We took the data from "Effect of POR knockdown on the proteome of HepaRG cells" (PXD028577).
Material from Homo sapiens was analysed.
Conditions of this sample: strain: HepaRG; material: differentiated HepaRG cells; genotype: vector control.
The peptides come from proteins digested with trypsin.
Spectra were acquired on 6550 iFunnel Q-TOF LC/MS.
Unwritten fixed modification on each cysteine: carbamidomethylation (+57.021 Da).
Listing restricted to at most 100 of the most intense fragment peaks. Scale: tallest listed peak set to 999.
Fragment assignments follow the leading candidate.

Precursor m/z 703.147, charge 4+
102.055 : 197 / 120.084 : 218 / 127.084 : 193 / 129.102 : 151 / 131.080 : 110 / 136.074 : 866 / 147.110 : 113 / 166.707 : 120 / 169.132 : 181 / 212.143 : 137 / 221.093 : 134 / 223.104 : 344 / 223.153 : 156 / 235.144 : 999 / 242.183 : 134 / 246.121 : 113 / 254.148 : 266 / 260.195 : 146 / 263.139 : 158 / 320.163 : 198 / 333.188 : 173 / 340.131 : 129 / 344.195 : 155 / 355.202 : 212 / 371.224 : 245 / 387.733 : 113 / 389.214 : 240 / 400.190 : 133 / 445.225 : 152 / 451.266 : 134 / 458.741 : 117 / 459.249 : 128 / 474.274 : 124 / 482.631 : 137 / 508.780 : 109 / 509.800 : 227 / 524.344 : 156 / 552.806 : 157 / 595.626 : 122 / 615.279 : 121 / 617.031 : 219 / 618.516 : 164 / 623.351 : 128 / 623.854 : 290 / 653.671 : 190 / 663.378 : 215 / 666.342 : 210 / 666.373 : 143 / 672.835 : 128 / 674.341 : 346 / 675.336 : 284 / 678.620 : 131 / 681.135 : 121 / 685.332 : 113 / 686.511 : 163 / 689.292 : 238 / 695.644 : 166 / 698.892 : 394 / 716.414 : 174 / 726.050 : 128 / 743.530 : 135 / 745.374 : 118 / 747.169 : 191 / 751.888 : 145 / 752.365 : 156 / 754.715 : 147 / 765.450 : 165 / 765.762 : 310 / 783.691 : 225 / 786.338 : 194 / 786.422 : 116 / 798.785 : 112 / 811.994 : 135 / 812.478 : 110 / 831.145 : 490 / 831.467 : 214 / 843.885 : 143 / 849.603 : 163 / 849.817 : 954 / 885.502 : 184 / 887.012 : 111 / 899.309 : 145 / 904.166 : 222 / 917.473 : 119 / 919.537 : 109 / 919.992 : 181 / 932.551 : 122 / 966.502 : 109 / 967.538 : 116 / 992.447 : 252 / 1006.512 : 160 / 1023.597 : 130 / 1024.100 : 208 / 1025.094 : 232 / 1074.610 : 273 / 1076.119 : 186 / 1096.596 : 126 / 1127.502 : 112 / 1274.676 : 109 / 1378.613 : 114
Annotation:
y1 +K	147.110
y6	666.342
y8^2 +LH	458.741
y15^2	811.994
y16^2 +F	885.502
y18^2 +LY	1023.597
y19^3 +T	716.414
y20^3 +F	765.450
y23^3 +GPV	849.817
y24^3 +Y	904.166
b2 +VY	263.139
b3 +G	320.163
y1-H2O	129.102
y10-H2O	1096.596
a2	235.144
p-NH3^4	698.892
int(GPV)	254.148
int(PVF)	344.195
Imm-E	102.055
Imm-Y	136.074
y18^2 13C	1024.100
Leading candidate: VYGPVFTLYFGLKPIVVLHGYEAVK
Reliability: high
Theoretical neutral mass: 2808.5618 Da
Bonds covered: 11 of 24
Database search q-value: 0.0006
From protein: Cytochrome P450 2C9 (CYP2C9, P11712)
Species: Homo sapiens
Observed mass: 2808.559 Da